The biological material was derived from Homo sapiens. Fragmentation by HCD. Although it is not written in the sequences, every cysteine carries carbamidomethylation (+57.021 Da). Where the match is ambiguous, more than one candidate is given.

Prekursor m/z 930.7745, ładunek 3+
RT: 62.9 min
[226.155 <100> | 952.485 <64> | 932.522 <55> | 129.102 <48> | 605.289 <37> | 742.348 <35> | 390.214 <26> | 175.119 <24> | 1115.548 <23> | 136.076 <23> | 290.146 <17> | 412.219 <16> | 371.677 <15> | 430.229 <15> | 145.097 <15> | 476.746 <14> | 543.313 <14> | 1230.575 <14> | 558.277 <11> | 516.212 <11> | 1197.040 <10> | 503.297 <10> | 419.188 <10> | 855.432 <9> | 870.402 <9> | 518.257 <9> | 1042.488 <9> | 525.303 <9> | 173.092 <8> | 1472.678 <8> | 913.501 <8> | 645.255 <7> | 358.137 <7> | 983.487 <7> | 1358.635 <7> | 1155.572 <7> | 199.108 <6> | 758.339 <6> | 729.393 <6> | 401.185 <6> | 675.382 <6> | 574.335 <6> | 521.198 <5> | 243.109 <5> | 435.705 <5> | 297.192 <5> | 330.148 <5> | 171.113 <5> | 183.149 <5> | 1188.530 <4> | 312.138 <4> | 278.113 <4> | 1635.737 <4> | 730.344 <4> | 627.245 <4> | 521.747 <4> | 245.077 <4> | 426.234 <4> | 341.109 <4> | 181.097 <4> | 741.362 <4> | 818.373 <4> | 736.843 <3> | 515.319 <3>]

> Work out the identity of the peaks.
PK internal (226.155); y8 (952.485); y5 (605.289); y6 (742.348); y1 (175.119); y9 (1115.548); Y immonium (136.076); y2 (290.146); y6++ (371.677); a2 (145.097); y8++ (476.746); y10 (1230.575); y9++ (558.277); PTMAD internal (516.212); y20++ (1197.040); y3 (419.188); y7 (855.432); y4 (518.257); b10 (1042.488); b2 (173.092); y12 (1472.678); PTMADE internal (645.255); NQD internal (358.137); y11 (1358.635); b11 (1155.572); PT internal (199.108); PTMA internal (401.185); YNQD internal (521.198); NQ internal (243.109); APK internal (297.192); PTM internal (330.148); PT-CO internal (171.113); y20-NH3++ (1188.530); PTM-H2O internal (312.138); YN internal (278.113); y13 (1635.737); b10++ (521.747); DE internal (245.077); PT-H2O internal (181.097); y13++ (818.373); y12++ (736.843)

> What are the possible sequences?
TAPKPTMADELYNQDYPIHSVEDR
Confidence: confident
Also possible: -

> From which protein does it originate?
Glycine amidinotransferase, mitochondrial (GATM, P50440), residues 212 to 235.

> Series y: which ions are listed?
y1, y2, y3, y4, y5, y6, y7, y8, y9, y10, y11, y12, y13 and y20.

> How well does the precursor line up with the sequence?
Against the calculated m/z of 930.7728, the error is +1.8 ppm.